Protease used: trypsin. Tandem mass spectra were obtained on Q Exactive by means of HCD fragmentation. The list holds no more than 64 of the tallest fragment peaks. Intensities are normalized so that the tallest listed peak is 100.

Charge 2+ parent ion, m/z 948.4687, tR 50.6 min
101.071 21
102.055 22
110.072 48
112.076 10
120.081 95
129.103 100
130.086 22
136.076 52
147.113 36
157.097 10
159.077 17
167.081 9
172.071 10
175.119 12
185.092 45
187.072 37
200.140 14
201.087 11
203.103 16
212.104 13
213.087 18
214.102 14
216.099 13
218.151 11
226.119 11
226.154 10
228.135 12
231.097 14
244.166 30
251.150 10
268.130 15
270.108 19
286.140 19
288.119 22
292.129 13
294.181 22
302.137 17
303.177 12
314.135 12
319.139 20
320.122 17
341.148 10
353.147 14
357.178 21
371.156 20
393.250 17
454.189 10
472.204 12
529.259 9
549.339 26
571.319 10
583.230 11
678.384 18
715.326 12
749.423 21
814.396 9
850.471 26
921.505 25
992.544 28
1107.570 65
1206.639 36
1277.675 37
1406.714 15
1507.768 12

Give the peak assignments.
y1 147.113; y2 294.181; y3 393.250; y4 549.339; y5 678.384; y6 749.423; y7 850.471; y8 921.505; y9 992.544; y10 1107.570; y11 1206.639; y12 1277.675; y13 1406.714; y14 1507.768; b2 187.072; b3 288.119; y1-H2O 129.103; y1-NH3 130.086; b3-H2O 270.108; b4-H2O 371.156; b5-H2O 472.204; a2 159.077; int TT-H2O 185.092; int EA 201.087; int TT 203.103; int ET-H2O 213.087; int ET 231.097; int EK[Formyl]-H2O 268.130; int EK[Formyl] 286.140; int TEA 302.137; int AEK[Formyl] 357.178; Imm-E 102.055; Imm-F 120.081

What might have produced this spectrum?
GETTTEAVDAATAEK[Formyl]VFK - 0.90

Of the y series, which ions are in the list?
y1, y2, y3, y4, y5, y6, y7, y8, y9, y10, y11, y12, y13 and y14.